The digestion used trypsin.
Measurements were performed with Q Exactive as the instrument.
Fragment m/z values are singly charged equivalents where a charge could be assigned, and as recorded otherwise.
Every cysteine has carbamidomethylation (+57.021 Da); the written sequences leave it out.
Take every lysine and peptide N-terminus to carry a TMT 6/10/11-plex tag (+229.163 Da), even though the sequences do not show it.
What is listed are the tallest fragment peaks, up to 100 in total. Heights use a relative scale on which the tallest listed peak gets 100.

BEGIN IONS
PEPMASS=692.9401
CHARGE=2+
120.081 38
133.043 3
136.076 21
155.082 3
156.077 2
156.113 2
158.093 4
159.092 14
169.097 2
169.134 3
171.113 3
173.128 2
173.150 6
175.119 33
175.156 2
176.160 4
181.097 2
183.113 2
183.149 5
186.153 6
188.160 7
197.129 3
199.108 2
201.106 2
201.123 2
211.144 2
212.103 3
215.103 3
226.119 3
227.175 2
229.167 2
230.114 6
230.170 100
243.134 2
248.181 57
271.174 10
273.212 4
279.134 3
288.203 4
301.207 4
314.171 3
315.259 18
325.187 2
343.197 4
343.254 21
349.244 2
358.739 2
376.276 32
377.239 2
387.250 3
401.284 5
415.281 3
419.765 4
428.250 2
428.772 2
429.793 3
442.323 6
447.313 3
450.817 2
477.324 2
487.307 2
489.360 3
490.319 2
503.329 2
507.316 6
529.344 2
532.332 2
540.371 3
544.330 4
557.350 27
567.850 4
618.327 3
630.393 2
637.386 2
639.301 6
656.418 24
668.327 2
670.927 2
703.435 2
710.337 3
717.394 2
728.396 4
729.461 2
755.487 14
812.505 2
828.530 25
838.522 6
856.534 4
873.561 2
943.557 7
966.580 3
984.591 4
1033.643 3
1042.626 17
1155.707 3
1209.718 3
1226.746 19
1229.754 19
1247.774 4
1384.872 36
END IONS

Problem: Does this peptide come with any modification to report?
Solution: No modification to report.

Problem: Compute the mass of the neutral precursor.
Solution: Take the m/z, subtract 1.00728, multiply what remains by 2, and you get 1383.866 Da.

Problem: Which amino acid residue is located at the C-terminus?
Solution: Arginine (R).

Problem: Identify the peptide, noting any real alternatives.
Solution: IVDVVTQLLR (confidence 99%)

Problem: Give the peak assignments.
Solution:
- 175.12: y1
- 288.20: y2
- 401.28: y3
- 529.34: y4
- 630.39: y5
- 729.46: y6
- 828.53: y7
- 943.56: y8
- 1042.63: y9
- 343.25: b1
- 442.32: b2
- 557.35: b3
- 656.42: b4
- 755.49: b5
- 856.53: b6
- 984.59: b7
- 158.09: y1-NH3
- 271.17: y2-NH3
- 838.52: b6-H2O
- 966.58: b7-H2O
- 315.26: a1
- 1384.87: precursor
- 314.17: internal VDV
- 325.19: internal TQL-H2O
- 343.20: internal TQL
- 428.25: internal VVTQ
- 230.17: cleaved tag

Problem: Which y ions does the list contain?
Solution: y1, y2, y3, y4, y5, y6, y7, y8 and y9.

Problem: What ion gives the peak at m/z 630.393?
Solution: Identity of m/z 630.393: y5 - the last 5 residues (TQLLR), charge 1+.